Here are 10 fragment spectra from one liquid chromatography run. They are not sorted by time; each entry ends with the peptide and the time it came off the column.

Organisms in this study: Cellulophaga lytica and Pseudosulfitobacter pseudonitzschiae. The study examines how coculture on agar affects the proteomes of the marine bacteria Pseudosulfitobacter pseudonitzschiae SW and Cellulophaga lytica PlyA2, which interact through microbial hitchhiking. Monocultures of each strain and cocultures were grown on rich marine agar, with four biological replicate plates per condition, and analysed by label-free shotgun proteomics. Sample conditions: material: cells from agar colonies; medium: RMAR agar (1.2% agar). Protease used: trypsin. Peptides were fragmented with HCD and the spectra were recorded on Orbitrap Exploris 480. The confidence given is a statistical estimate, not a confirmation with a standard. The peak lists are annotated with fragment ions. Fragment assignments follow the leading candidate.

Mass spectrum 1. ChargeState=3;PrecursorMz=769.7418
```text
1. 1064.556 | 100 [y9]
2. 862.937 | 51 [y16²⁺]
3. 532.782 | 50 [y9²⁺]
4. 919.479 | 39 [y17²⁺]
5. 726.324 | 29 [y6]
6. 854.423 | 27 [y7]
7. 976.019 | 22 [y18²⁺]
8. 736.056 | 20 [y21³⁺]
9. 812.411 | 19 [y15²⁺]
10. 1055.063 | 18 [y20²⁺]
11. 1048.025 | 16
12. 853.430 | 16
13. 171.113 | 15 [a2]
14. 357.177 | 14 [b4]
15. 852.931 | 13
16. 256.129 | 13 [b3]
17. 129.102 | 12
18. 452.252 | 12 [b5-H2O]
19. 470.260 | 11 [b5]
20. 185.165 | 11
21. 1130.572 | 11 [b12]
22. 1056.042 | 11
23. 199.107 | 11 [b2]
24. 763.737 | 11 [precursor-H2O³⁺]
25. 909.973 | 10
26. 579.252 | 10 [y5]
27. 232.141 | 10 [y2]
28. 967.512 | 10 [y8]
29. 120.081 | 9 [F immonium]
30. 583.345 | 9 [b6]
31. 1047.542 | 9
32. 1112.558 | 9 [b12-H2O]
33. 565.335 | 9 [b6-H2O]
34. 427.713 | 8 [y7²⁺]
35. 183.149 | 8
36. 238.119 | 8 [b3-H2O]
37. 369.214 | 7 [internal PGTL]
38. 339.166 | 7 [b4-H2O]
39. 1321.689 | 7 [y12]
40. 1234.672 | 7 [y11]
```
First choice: TPGTLITSNTSGIPIKFMSEGR
Reliability: very high, 99%
Recorded at 34.6 min

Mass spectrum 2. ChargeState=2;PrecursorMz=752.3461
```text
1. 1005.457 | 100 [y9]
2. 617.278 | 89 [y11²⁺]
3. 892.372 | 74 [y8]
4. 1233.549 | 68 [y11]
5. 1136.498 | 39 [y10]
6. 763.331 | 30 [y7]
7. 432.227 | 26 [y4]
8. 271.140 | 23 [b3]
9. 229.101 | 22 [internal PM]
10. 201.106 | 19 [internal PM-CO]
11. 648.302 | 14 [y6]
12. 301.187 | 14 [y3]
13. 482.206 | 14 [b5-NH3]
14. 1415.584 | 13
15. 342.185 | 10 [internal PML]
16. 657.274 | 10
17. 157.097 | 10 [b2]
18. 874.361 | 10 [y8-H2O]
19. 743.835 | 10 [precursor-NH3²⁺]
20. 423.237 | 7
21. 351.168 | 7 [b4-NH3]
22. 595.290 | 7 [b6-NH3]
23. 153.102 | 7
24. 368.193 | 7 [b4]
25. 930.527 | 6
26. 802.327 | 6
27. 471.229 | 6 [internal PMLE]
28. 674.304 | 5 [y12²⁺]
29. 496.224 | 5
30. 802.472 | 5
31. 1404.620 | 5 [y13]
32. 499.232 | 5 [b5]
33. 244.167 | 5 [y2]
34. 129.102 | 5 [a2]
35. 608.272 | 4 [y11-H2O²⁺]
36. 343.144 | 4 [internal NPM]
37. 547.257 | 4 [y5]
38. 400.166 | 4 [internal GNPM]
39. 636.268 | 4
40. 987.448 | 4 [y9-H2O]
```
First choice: VGNPMLEDTDMGPK
Reliability: very high, 99%
Recorded at 26.5 min

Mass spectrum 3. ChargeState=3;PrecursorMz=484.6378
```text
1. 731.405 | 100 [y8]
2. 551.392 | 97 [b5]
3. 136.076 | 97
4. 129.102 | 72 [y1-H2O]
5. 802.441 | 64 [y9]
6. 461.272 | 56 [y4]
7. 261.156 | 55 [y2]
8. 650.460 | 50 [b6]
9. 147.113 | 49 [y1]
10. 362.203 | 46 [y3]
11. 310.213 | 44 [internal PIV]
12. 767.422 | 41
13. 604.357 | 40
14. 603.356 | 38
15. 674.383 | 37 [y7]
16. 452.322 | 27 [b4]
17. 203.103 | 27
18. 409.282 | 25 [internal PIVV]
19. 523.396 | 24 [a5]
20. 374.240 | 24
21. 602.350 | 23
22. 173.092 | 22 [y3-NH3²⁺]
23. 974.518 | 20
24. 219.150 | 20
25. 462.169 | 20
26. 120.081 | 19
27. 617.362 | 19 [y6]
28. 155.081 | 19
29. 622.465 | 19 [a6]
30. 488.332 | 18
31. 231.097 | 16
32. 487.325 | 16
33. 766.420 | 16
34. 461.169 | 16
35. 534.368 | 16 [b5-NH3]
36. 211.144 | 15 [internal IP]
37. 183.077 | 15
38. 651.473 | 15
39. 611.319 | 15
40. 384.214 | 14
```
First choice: KIPIVVAGGGVVTNK
Reliability: very high, 99%
Recorded at 23.8 min

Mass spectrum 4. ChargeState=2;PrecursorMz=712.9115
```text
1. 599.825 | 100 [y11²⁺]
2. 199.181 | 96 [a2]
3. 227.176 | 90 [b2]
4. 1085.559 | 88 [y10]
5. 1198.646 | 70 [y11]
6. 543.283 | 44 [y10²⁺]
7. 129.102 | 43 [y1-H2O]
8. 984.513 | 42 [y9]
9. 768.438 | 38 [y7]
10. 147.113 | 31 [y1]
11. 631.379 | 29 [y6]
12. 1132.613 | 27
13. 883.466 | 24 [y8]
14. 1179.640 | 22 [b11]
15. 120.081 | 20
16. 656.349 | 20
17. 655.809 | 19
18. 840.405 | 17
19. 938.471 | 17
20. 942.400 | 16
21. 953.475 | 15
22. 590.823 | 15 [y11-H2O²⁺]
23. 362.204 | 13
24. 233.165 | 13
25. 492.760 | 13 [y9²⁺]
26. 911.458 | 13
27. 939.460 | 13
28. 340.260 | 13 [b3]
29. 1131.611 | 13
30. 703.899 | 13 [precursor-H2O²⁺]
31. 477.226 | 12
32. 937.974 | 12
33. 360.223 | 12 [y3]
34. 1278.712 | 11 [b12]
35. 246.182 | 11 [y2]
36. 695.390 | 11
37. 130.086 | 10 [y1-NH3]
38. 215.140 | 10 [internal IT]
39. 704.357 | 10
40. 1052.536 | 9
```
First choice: LIITTDHGTINVK
Reliability: very high, 99%
Recorded at 25.8 min

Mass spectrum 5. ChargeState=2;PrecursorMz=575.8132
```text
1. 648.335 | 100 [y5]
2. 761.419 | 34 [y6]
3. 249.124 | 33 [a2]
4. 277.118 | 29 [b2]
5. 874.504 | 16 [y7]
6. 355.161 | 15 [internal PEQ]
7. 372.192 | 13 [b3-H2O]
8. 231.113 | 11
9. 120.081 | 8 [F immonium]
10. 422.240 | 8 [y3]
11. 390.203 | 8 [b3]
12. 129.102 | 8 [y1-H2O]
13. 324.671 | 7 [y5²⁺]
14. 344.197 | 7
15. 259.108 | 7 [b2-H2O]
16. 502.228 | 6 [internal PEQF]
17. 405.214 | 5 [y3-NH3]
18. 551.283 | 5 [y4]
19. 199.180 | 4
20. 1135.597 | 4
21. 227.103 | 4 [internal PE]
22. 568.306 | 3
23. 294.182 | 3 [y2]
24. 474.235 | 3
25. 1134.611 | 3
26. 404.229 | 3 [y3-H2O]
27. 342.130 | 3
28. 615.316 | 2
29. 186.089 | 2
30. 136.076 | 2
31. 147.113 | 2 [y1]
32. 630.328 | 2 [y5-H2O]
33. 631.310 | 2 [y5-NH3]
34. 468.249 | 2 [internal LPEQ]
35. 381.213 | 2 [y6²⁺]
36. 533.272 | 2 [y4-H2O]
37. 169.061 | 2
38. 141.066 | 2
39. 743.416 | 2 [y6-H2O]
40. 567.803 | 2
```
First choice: EFILPEQFK
Reliability: very high, 99%
Recorded at 34.7 min

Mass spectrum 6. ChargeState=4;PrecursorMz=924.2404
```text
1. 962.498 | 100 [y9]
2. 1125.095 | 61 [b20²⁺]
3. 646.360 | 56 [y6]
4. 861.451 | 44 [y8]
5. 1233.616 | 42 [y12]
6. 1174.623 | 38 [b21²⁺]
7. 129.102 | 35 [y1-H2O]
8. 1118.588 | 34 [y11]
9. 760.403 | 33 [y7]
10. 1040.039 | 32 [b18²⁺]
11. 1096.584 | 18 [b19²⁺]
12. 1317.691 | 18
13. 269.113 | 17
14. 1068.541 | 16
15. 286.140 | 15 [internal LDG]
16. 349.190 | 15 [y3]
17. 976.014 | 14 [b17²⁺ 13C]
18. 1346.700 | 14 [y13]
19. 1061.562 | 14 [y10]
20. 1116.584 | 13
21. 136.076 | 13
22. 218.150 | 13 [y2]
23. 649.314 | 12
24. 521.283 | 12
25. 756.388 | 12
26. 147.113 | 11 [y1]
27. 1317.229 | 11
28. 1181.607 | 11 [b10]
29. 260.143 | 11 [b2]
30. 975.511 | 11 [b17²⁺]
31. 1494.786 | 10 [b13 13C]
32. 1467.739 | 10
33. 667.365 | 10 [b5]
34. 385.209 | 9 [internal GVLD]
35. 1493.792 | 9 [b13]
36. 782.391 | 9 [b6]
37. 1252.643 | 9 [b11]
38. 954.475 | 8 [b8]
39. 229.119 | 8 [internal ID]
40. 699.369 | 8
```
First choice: MKFFIDTANLAQIKEAQELGVLDGVTTNPSLMAK
Reliability: very high, 99%
Recorded at 43.2 min

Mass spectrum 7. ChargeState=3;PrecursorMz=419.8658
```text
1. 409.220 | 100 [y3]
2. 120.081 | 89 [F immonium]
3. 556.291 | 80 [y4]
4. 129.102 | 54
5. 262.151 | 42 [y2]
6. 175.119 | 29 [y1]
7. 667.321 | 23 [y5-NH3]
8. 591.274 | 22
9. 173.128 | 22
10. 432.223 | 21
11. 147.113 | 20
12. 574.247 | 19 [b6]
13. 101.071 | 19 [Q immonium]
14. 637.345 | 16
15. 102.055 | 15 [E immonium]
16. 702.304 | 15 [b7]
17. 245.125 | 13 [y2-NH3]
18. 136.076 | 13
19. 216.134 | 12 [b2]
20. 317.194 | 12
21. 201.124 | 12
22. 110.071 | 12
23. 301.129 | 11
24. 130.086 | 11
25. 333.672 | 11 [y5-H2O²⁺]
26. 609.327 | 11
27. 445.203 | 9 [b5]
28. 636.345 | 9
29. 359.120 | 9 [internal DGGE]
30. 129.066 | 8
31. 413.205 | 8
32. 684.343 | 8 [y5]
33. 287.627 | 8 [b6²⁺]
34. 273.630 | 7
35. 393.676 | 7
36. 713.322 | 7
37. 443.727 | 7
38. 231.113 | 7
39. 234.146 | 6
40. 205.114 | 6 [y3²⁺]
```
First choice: SKDGGEQFFSR
Reliability: high, 90%
Recorded at 18.5 min

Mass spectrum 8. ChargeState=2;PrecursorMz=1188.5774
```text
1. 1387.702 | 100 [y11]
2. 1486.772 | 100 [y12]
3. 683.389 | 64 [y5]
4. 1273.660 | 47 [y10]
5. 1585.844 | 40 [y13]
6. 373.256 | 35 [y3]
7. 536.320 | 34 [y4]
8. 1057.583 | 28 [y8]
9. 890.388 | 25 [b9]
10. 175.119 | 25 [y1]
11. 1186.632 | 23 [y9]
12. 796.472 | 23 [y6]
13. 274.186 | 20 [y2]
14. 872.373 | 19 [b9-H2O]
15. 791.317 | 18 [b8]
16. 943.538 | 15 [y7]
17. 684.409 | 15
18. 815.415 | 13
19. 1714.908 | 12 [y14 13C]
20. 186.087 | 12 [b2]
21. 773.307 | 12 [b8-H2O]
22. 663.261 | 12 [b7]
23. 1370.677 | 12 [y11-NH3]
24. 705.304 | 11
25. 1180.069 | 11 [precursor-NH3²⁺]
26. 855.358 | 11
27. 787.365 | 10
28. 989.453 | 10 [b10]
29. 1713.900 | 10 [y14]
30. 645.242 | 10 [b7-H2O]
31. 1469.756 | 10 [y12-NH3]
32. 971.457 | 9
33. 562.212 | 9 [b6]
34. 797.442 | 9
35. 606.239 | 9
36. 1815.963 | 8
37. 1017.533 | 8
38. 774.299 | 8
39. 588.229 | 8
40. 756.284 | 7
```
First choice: GQSSSDTQVVNSENFIFYVVR
Reliability: very high, 99%
Recorded at 45.0 min

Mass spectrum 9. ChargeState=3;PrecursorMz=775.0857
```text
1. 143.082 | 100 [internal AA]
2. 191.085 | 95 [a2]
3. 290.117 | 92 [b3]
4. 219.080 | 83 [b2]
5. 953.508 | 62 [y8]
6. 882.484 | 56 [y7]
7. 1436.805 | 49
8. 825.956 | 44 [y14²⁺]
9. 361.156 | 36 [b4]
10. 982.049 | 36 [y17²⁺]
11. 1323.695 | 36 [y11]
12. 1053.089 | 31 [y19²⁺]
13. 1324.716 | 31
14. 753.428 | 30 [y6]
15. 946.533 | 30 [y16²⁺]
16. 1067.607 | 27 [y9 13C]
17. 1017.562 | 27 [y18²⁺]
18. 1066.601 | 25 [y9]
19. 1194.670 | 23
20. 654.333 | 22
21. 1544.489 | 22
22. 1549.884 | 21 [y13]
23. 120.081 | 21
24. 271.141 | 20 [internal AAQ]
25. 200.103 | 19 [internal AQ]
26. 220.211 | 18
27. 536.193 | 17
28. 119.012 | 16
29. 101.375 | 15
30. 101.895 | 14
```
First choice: SMAAAQLTILEQIAEHINEIK
Reliability: very high, 99%
Recorded at 54.0 min

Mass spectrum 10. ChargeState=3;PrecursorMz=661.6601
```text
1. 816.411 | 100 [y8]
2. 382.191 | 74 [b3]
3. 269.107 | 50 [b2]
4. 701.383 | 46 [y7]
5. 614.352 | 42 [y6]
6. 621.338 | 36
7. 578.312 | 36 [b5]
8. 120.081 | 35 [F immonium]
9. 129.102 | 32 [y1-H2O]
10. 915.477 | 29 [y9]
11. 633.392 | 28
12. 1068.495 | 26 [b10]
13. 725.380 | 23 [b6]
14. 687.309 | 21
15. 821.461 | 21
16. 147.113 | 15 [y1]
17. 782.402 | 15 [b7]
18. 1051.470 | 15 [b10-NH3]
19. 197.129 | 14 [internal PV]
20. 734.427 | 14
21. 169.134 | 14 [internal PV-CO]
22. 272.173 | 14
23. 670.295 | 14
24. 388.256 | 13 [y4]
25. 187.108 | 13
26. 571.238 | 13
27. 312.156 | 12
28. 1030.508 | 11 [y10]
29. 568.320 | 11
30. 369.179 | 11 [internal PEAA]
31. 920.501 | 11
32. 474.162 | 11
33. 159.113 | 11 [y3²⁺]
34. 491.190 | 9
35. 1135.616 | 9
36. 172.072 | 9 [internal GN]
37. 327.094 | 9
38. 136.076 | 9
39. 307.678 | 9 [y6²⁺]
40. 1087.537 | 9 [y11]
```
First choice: MHIPVFGNGDVDSPEAAVK
Reliability: very high, 99%
Recorded at 30.9 min